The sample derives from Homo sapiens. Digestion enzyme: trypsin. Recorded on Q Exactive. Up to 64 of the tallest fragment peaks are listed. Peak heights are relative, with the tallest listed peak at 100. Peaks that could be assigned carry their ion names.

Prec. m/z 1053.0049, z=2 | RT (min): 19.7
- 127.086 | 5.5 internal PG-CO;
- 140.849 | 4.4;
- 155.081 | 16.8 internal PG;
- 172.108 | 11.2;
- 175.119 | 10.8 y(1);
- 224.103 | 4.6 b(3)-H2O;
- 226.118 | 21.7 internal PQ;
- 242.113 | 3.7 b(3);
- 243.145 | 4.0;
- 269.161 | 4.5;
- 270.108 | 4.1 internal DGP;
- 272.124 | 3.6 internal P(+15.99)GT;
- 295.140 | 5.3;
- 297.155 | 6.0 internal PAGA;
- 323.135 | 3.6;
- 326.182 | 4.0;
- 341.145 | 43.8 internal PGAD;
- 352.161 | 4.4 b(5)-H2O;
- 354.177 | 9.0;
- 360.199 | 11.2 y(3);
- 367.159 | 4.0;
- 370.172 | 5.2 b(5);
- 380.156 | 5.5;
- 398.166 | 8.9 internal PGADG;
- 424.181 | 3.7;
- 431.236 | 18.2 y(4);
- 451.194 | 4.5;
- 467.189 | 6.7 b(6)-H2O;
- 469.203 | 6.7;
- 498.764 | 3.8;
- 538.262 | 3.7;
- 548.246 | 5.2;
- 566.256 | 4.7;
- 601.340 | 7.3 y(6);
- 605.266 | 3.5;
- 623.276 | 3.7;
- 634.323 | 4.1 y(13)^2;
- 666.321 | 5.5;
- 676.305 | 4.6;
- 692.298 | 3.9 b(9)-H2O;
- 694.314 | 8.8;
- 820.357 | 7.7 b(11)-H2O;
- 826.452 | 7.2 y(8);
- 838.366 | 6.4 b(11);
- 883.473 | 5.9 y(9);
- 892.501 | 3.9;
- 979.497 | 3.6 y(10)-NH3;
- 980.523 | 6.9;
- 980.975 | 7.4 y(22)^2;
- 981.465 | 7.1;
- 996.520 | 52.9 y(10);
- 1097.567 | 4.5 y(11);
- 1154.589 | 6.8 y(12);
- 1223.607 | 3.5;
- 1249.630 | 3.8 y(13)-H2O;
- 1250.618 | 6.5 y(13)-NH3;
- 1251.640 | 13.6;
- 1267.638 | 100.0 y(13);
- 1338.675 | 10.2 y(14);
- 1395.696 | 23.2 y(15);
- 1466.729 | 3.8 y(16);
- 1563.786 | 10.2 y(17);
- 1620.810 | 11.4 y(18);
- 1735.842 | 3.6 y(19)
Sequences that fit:
* GSPGADGPAGAP(+15.99)GTP(+15.99)GPQGIAGQR - 0.75
* something unlisted - 0.25
Neutral mass: 2103.995 Da